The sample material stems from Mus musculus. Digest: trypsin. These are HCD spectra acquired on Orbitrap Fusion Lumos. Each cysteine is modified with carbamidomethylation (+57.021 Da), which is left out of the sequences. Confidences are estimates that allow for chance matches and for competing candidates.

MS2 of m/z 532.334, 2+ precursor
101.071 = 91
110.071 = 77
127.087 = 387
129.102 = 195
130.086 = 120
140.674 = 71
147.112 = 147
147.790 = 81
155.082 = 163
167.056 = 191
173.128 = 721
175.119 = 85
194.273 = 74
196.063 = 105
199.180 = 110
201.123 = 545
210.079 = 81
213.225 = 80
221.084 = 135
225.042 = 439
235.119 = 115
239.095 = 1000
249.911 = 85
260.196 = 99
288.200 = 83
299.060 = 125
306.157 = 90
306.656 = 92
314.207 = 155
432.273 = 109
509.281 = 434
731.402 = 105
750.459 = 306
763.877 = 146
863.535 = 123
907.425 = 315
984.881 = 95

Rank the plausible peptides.
SLLLKPHQK - very strong, 98%

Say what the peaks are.
173.128 is a2, 201.123 is b2, 509.281 is y4, 750.459 is y6, 129.102 is y1-H2O, 314.207 is b3, 147.112 is y1, 863.535 is y7, 130.086 is y1-NH3, 432.273 is y7^2, 101.071 is imm Q, 110.071 is imm H